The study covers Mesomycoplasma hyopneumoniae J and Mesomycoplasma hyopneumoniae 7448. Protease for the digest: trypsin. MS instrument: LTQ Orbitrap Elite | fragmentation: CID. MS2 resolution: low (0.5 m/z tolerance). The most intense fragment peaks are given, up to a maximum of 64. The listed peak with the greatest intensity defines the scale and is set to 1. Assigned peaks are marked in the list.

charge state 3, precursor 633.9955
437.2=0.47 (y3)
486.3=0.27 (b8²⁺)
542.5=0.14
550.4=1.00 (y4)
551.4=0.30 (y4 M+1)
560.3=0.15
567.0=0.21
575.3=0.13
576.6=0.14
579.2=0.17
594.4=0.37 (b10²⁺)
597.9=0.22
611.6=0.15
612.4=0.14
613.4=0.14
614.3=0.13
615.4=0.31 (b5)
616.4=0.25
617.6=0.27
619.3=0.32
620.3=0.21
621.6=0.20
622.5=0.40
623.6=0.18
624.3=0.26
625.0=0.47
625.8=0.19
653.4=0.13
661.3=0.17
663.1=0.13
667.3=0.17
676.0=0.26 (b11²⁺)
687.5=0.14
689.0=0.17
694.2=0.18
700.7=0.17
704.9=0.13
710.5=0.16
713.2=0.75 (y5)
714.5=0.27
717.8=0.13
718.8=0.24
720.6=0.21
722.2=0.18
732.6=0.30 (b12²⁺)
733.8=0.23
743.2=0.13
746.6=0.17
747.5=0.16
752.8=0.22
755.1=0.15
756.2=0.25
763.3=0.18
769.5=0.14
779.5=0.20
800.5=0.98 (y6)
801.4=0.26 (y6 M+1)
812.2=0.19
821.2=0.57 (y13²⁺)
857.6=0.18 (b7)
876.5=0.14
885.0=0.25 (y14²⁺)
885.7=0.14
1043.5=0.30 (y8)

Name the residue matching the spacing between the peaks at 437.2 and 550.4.
The interval measures 113.2 and matches leucine or isoleucine (L/I), residue mass 113.1.

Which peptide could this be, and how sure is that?
MKKLNLENESYIFDR
Estimated confidence: 99%

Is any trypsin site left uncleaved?
Uncut after K2 and K3; total 2.

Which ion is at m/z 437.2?
Peak m/z 437.2 -> y3: the last 3 residues (FDR), charge 1+.